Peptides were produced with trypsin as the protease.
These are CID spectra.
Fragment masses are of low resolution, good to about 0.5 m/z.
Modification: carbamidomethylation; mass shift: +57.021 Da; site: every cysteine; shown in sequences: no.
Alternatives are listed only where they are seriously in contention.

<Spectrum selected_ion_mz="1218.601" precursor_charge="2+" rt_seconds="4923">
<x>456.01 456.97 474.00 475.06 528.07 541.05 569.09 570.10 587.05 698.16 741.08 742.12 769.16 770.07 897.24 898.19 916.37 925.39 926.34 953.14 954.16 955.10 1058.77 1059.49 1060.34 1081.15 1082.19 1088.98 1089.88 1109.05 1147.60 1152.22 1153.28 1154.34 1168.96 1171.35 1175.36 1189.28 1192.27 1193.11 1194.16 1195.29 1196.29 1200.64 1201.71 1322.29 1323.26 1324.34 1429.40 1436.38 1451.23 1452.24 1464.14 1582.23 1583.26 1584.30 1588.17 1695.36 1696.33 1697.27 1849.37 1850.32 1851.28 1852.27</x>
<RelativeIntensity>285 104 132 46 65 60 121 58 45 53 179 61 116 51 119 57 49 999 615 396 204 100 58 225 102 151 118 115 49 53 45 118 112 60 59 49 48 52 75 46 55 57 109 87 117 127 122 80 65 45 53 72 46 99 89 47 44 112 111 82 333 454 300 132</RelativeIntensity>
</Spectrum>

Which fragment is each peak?
953.14  y8
1081.15  y9 +K
1152.22  y10 +A
1322.29  y12 +GL
925.39  y17^2
474.00  b4
587.05  b5 +I
1171.35  b11
916.37  y17-H2O^2
456.01  b4-H2O
569.09  b5-H2O
741.08  y6 or b7
1695.36  y15 or b16
475.06  b4 M+1
954.16  y8 M+1
1082.19  y9 M+1
1323.26  y12 M+1

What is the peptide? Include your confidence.
(pyro)-QFNTIPGLMEGLAKPDYATCVK (99%)

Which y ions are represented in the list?
y8, y9, y10, y12 and y17.

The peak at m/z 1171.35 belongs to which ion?
m/z 1171.35, ion b11, the first 11 residues (QFNTIPGLMEG), charge 1+.